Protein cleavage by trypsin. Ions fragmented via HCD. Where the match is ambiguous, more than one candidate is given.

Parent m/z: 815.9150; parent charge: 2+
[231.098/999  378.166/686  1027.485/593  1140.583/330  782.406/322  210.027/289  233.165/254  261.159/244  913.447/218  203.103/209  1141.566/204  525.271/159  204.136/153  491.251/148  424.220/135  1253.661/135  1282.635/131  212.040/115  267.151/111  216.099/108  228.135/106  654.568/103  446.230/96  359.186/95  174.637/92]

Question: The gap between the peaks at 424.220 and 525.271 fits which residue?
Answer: Taking the difference yields 101.051, in agreement with threonine (T), residue mass 101.048.

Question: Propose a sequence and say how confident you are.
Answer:
#1 TEFLINMSGLTNYK, 0.99

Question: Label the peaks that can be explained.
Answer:
231.098 → b2
378.166 → b3
1027.485 → y9
1140.583 → y10
782.406 → y7
233.165 → int FL-CO
261.159 → int FL
913.447 → y8
203.103 → a2
525.271 → y4
491.251 → b4
424.220 → y3
1253.661 → y11
216.099 → int TN
228.135 → int IN